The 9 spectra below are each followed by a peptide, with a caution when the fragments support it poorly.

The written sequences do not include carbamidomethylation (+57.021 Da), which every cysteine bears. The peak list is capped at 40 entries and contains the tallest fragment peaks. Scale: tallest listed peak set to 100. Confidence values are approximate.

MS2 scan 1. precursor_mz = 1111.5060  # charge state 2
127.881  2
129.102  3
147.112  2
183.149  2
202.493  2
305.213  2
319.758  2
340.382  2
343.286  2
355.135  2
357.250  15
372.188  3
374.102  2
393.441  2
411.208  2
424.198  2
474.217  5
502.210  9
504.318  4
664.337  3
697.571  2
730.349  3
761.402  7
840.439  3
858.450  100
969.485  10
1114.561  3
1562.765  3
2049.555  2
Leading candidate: unknown
Observed mass: 2220.997 Da

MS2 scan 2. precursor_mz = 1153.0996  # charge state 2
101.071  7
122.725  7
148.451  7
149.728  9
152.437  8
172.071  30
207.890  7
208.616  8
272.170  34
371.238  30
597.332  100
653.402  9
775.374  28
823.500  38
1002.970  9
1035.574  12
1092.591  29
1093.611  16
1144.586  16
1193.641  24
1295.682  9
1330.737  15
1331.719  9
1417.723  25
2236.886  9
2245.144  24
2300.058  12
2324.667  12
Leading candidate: no peptide assigned
Observed mass: 2304.185 Da

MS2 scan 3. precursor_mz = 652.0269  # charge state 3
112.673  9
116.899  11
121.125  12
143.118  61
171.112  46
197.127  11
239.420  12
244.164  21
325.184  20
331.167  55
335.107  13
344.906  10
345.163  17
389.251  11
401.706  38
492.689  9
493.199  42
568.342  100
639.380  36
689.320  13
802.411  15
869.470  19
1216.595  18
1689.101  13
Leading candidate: VAPEEHPVLLTEAPLNPK, probability 0.85
Mods: none
Observed mass: 1953.059 Da
Residues the ladder does not order: V1-A2, P3-L10, T11-E12, P14-N16, P17-K18
Peak labels: 143.12 -> a2+, 171.11 -> b2+, 197.13 -> int(PV), 244.16 -> y2+, 325.18 -> int(PLN), 493.20 -> int(PEEH), 568.34 -> y5+, 639.38 -> y6+, 689.32 -> int(PEEHPV), 869.47 -> y8+

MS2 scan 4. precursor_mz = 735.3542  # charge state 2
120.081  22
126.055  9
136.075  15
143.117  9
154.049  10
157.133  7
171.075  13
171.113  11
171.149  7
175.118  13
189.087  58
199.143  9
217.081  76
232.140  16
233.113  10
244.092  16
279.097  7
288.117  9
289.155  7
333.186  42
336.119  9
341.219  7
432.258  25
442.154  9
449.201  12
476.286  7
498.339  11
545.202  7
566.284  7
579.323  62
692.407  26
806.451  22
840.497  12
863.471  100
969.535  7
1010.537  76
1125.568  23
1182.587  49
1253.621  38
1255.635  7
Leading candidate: unidentified
Observed mass: 1468.694 Da

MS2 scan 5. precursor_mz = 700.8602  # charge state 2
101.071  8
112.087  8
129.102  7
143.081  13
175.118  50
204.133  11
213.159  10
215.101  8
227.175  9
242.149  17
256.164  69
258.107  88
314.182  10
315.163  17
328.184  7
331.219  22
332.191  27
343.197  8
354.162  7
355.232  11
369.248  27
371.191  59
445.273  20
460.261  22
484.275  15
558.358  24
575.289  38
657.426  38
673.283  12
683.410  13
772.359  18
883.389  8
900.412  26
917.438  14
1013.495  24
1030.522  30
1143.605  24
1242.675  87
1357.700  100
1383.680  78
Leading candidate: QELWQGLEELR, probability 0.30
Observed mass: 1399.706 Da
Peak labels: 101.07 -> a1+, 112.09 -> immonium R-NH3, 175.12 -> y1+, 258.11 -> b2+, 343.20 -> a3+, 354.16 -> b3-NH3+, 371.19 -> b3+, 1013.50 -> y8-NH3+, 1030.52 -> y8+, 1143.61 -> y9+

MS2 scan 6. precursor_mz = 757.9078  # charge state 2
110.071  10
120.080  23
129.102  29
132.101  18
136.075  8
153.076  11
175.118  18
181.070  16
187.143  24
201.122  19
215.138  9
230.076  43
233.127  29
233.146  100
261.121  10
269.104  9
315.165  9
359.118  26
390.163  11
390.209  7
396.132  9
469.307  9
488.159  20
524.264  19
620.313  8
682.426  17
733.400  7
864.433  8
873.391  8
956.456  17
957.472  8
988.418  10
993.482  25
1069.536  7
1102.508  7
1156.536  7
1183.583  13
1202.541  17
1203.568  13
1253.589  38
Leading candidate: unidentified
Observed mass: 1513.801 Da

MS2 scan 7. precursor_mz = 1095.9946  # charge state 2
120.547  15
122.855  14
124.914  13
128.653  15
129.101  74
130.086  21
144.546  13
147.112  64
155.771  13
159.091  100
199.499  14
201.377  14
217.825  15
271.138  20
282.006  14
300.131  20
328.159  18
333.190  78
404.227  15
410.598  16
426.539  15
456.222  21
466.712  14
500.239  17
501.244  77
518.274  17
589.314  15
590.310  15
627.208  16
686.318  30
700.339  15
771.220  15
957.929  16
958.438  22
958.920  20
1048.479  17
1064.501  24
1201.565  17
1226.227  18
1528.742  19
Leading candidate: none found
Observed mass: 2189.975 Da

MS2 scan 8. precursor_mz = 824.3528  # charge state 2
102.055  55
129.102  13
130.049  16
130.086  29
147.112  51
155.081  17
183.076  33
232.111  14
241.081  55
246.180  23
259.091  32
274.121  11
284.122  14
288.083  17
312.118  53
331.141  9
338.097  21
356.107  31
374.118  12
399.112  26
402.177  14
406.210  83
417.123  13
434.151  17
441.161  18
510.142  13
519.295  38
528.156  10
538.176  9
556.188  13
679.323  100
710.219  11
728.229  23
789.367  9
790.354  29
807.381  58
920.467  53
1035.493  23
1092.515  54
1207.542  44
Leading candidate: unassigned
Observed mass: 1646.691 Da

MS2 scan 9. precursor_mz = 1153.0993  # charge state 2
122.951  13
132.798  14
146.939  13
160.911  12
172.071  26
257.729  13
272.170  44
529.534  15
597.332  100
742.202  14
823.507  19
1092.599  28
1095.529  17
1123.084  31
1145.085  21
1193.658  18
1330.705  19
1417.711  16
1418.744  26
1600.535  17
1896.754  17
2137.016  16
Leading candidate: KEEPLPPATSQSIPTFYFPR, probability 0.55
Observed mass: 2304.184 Da
Peak labels: 272.17 -> y2+, 597.33 -> b5+

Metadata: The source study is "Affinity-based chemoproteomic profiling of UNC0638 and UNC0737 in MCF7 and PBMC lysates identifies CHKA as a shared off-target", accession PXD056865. The biological material was derived from Homo sapiens. Protein cleavage by trypsin. Measurements were performed with Q Exactive as the instrument. Peaks come from MaxQuant's processed lists, in which most multiply charged fragments are given as 1+.